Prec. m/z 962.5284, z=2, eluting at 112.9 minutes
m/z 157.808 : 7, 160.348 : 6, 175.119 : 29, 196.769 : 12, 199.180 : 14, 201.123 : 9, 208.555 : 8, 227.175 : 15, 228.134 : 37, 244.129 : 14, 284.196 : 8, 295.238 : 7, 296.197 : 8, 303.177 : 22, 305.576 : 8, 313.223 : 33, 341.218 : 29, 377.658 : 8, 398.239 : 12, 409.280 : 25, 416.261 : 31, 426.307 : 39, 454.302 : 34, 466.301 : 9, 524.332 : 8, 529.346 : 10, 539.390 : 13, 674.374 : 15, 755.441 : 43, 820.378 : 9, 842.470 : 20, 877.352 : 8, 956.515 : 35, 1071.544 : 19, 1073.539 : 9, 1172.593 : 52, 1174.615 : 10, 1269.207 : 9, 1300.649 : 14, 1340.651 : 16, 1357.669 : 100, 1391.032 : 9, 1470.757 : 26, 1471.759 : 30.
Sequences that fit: {"LLGGLLGQTDNSPEIIQR": "tentative", "LLGGLLGQTDNSPEILQR": "tentative"}
Neutral mass: 1923.042 Da
Assignments, taking the likeliest candidate:
m/z 175.119: y1 +R
m/z 303.177: y2 +Q
m/z 416.261: y3 +I
m/z 529.346: y4 +I
m/z 755.441: y6 +PE
m/z 842.470: y7 +S
m/z 956.515: y8 +N
m/z 1071.544: y9 +D
m/z 1172.593: y10 +T
m/z 1300.649: y11 +Q
m/z 1357.669: y12 +G
m/z 1470.757: y13 +L
m/z 227.175: b2 +LL
m/z 284.196: b3 +G
m/z 341.218: b4 +G
m/z 454.302: b5 +L
m/z 1340.651: y12-NH3
m/z 199.180: a2
m/z 313.223: a4
m/z 426.307: a5
m/z 228.134: int LGG
m/z 1471.759: y13 M+1

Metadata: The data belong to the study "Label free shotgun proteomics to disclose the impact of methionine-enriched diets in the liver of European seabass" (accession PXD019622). Sample origin: Dicentrarchus labrax. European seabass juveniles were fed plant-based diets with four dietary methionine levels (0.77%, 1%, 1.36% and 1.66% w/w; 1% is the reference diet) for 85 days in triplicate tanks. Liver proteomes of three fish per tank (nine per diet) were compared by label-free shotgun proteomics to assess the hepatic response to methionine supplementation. Sample conditions: material: liver; time: 85 days of feeding. Enzyme: trypsin. The measurements were made on Q Exactive.